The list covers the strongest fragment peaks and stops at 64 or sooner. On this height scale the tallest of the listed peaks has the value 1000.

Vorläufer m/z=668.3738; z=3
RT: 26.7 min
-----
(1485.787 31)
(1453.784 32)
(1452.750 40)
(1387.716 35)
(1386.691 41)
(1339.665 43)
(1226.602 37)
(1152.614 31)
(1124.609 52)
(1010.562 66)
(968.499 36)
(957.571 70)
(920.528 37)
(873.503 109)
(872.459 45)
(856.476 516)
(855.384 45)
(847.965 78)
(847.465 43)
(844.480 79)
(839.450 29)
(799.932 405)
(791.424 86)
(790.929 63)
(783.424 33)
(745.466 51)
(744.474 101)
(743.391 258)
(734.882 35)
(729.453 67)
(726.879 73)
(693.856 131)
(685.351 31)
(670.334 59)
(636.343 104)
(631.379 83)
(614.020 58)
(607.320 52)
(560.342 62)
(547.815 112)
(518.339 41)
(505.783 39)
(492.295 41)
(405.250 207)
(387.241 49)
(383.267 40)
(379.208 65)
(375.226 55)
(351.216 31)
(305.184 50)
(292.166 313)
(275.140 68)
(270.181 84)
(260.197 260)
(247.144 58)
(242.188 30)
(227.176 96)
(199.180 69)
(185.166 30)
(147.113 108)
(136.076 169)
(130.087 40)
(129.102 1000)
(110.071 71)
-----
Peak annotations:
ion	m/z
y1 +K	147.113
b2 +IL	227.176
b7	839.450
b8 +E	968.499
b10 +LA	1152.614
b13 +GKD	1452.750
b13^2	726.879
b14^2 +L	783.424
b15^2 +K	847.465
y1-H2O	129.102
y1-NH3	130.087
y2-H2O	292.166
b6-NH3	685.351
a2	199.180
a10	1124.609
immonium H	110.071
immonium Y	136.076
b15^2 isotope	847.965
Putative IDs: {"ILVDFNHELAGKDLKYK": "strong, 90%"}
Theoretical neutral mass: 2002.0888 Da
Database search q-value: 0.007
From protein: peptidylprolyl isomerase (slyD, Q6LZQ2)
Location: 125-141
Probably co-isolated: AGLHIDPITISAK/2 at m/z 668.39, with y3 305.184, b4 379.208, b5 492.295, b6 607.320, y7 729.453, y8 844.480, y9 957.571

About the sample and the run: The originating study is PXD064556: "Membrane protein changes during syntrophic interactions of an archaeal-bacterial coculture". Species listed for the study: Nitratidesulfovibrio vulgaris str. Hildenborough and Methanococcus maripaludis S2. Recorded for this sample: treatment: monoculture; material: whole cells; medium: CCMA medium, anaerobic, 37 °C; time: stationary phase. Protease for the digest: trypsin. Recorded with HCD fragmentation (instrument: Orbitrap Exploris 480).